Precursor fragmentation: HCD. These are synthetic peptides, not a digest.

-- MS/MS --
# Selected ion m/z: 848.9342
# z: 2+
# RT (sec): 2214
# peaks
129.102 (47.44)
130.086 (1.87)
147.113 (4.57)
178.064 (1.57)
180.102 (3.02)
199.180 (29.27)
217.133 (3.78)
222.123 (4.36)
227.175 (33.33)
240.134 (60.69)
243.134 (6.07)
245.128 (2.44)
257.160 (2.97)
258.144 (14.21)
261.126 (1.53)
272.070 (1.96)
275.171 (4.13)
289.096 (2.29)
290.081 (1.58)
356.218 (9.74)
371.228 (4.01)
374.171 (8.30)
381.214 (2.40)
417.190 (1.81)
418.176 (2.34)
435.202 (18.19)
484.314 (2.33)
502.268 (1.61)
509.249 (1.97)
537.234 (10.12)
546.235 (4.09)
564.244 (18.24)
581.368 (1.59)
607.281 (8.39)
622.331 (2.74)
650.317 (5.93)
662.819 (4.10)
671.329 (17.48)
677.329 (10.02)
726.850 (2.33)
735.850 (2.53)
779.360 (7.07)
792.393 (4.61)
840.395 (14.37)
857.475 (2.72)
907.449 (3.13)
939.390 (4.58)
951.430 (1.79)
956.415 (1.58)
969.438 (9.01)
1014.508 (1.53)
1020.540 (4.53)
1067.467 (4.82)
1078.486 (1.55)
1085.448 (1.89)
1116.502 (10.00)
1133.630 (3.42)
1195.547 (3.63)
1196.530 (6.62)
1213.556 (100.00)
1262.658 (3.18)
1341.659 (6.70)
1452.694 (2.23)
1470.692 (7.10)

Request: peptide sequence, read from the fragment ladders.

The precursor appears at m/z 848.9342 with charge 2+; its neutral mass is 1695.854 Da.

y series, read from the C-terminus, starting from water plus a proton (19.018):
y1 147.113: +128.095 = K
y2 275.171: +128.058 = Q
y3 435.202: +160.031 = C(+57.02)
y4 564.244: +129.042 = E
y5 677.329: +113.085 = L/I
y6 840.395: +163.066 = Y
y7 969.438: +129.043 = E
y8 1116.502: +147.064 = F
y9 1213.556: +97.054 = P
y10 1341.659: +128.103 = K
y11 1470.692: +129.033 = E
MH+ exceeds the last y ion by 226.17, corresponding to tentatively L/I + L/I

From the N-terminus, the b series, with one proton (1.007) as its origin:
b2 227.175: +226.168 = tentatively L/I + L/I
b3 356.218: +129.043 = E
b4 484.314: +128.096 = K
b5 581.368: +97.054 = P
b7 857.475: +276.107 = a gap that could be E + F
b8 1020.540: +163.065 = Y
b9 1133.630: +113.090 = L/I
b10 1262.658: +129.028 = E
From the last b ion to the whole peptide (MH+, less water): 416.19 = an open gap

Result: [226.168]EKPFEYLEC[Carbamidomethyl]QK, incomplete where a mass is shown. Leu and Ile weigh the same, so both are written L.

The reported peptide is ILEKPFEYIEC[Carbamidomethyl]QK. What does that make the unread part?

IL accounts for the 226.168 gap (calc. 226.168).
The peptide's calculated mass is 1695.854 Da.

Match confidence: confident, 99%
Peak labels: 129.102 y1-H2O, 130.086 y1-NH3, 147.113 y1, 199.180 a2, 217.133 int(PF-CO), 227.175 b2, 243.134 int(LE), 245.128 int(PF), 257.160 y2-H2O, 258.144 y2-NH3, 272.070 int(EC[Carbamidomethyl]-H2O), 275.171 y2, 289.096 int(C[Carbamidomethyl]Q), 290.081 int(EC[Carbamidomethyl]), 356.218 b3, 371.228 int(LEK), 374.171 int(PFE), 417.190 y3-H2O, 418.176 y3-NH3, 435.202 y3, 484.314 b4, 502.268 int(EKPF), 537.234 int(PFEY), 546.235 y4-H2O, 564.244 y4, 581.368 b5, 607.281 y9²⁺, 650.317 int(PFEYI), 662.819 y10-NH3²⁺, 671.329 y10²⁺, 677.329 y5, 726.850 y11-H2O²⁺, 735.850 y11²⁺, 779.360 int(PFEYIE), 792.393 y12²⁺, 840.395 y6, 857.475 b7, 951.430 y7-H2O, 969.438 y7, 1020.540 b8, 1116.502 y8, 1133.630 b9, 1195.547 y9-H2O, 1196.530 y9-NH3, 1213.556 y9, 1262.658 b10, 1341.659 y10, 1452.694 y11-H2O, 1470.692 y11